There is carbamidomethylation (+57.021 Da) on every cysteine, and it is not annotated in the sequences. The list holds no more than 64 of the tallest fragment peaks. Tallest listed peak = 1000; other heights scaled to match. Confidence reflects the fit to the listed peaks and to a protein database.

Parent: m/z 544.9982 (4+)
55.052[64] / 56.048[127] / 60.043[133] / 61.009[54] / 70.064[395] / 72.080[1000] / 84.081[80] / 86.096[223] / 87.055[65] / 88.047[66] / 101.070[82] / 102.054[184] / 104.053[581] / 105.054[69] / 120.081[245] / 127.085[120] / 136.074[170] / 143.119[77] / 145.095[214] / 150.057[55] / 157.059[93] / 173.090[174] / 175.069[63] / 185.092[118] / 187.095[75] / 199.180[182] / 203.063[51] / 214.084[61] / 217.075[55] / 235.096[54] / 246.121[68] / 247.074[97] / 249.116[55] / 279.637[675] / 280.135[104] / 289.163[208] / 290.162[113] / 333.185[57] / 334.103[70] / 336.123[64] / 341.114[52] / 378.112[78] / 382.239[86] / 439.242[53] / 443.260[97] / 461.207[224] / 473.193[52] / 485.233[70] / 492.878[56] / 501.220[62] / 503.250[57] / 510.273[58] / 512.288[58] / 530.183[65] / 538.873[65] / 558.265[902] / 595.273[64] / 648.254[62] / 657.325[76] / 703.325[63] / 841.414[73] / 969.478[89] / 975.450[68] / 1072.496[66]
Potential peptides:
1. TAVK(+43.01)SYFEMMDSSVPGDNR (confidence 40%)
Measured neutral mass: 2175.964 Da
Annotated peaks:
- immonium V, 72.080
- y5+, 558.265
- y5++, 279.637
- immonium M, 104.053
- immonium P, 70.064
- immonium F, 120.081
- y4+, 461.207
- a2+, 145.095
- y2+, 289.163
- immonium E, 102.054
- b2+, 173.090
- immonium Y, 136.074
- immonium S, 60.043
- int(MD), 247.074
- b4+, 443.260
- int(SS-H2O), 157.059
- b8+, 969.478
- int(MMD), 378.112
- y6+, 657.325
- b8++, 485.233
- int(MDS), 334.103
- immonium N, 87.055
- int(SS), 175.069
- b5-H2O+, 512.288

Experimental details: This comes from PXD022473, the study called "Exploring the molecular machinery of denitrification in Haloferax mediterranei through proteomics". Species: Haloferax mediterranei ATCC 33500. The peptides come from proteins digested with trypsin. Acquired with CID fragmentation.